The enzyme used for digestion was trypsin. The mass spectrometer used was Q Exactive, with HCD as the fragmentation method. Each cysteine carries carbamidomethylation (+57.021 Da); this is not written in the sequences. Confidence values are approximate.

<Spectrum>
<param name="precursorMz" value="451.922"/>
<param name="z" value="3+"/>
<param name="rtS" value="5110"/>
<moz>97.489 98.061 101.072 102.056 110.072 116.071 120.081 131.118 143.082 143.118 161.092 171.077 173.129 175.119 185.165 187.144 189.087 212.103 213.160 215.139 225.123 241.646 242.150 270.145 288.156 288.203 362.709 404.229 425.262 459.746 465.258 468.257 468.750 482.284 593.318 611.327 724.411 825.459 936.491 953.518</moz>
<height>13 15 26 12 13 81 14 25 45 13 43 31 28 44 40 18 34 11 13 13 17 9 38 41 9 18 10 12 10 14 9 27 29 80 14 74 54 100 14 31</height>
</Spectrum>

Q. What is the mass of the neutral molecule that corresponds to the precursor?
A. 1352.744 Da, the result of (m/z minus 1.00728) times 3.

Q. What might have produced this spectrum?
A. STVLQTLEGHLR
Estimated probability: 99%

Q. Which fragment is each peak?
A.
101.07 imm(Q)
102.06 imm(E)
110.07 imm(H)
161.09 a2
171.08 b2-18
175.12 y1
185.17 int VL-28
187.14 int TL-28
189.09 b2
213.16 int VL
215.14 int TL
241.65 y4(2+)
242.15 int LQ
270.15 b3-18
288.16 b3
288.20 y2
362.71 y6(2+)
404.23 y7-18(2+)
425.26 y3
465.26 y4-17
468.26 y8-18(2+)
468.75 y8-17(2+)
482.28 y4
593.32 y5-18
611.33 y5
724.41 y6
825.46 y7
936.49 y8-17
953.52 y8

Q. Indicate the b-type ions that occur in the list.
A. b2 and b3.

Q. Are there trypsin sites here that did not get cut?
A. No site was missed.

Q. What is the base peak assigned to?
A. m/z 825.459 is labelled y7, which refers to the last 7 residues (TLEGHLR), charge 1+.